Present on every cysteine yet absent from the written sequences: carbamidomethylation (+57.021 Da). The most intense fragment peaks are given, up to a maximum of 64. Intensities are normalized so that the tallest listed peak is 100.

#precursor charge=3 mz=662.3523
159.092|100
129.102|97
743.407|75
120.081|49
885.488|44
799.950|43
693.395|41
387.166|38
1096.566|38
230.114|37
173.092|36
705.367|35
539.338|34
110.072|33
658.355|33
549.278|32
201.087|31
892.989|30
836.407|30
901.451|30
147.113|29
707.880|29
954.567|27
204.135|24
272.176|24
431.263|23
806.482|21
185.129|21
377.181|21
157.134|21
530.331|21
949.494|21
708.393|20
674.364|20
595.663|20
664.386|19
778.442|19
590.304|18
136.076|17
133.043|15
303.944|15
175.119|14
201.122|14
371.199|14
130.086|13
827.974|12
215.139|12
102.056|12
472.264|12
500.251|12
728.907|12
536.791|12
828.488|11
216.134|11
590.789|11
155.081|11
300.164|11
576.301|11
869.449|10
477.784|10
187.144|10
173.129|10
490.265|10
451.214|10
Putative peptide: AEWLAVKDEHLYVGGLGK
Reliability: secure, 99%
Elemental formula: C92H141N23O26
Theoretical neutral mass: 1984.0418 Da
Explained intensity: 52%
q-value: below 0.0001
Source protein: Soluble calcium-activated nucleotidase 1 (Cant1, Q8VCF1)
Protein positions: 216-233
Taxon: Mus musculus
Measured neutral mass: 1984.035 Da
Peaks accounted for:
| m/z | ion |
|---|---|
| 102.056 | imm. E |
| 110.072 | imm. H |
| 129.102 | y1-H2O |
| 130.086 | y1-NH3 |
| 136.076 | imm. Y |
| 147.113 | y1 |
| 157.134 | internal LA-CO |
| 159.092 | imm. W |
| 173.092 | a2 |
| 185.129 | internal LA |
| 201.087 | b2 |
| 204.135 | y2 |
| 216.134 | y5++ |
| 377.181 | internal YVGG |
| 387.166 | b3 |
| 431.263 | y5 |
| 500.251 | b4 |
| 530.331 | y6 |
| 536.791 | y10++ |
| 595.663 | y16+++ |
| 658.355 | y12++ |
| 693.395 | y7 |
| 743.407 | y14++ |
| 799.950 | y15++ |
| 806.482 | y8 |
| 892.989 | y16++ |

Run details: Origin (species): Mus musculus. Recorded for this sample: genotype: wild type; health: healthy. Digestion: trypsin. Instrument: Q Exactive HF-X, HCD.